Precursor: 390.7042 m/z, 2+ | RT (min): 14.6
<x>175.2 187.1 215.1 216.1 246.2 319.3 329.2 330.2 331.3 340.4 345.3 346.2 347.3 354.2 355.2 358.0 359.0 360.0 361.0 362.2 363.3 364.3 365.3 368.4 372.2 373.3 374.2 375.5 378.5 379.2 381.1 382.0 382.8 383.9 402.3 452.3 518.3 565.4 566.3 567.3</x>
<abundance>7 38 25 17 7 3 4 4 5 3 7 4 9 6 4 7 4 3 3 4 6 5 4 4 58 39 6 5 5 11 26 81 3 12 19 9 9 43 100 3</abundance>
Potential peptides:
1. TNYGVAR, probability 99%
Mass error: +1.6 ppm; Matched intensity: 33%; Backbone bonds with an ion: 5 of 6; Neutral mass: 779.394 Da; Residues the ladder does not order: T1-N2
Interpreted peaks:
175.2: y1
216.1: b2
246.2: y2
345.3: y3
362.2: b3-NH3
379.2: b3
382.0: prec-H2O(2+)
402.3: y4
518.3: b5-NH3
565.4: y5

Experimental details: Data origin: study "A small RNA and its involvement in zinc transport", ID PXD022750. Sample source (organism): Haloferax volcanii. The study characterises the small RNA s479 of the halophilic archaeon Haloferax volcanii by comparing a s479 deletion strain with the wild type. Triplicate cultures of each strain were split into cytosolic and membrane fractions, and each fraction was analysed by label-free GeLC-MS/MS to find proteins under s479 control. Sample details: strain: H66; genotype: wild type; material: cells; extract: cytosolic fraction; medium: Hv-Ca medium with uracil; time: exponential phase (OD650 0.6-0.74). The protease used was trypsin. Instrument: LTQ Orbitrap Velos (fragmentation by CID). MS2 resolution: low (0.5 m/z tolerance).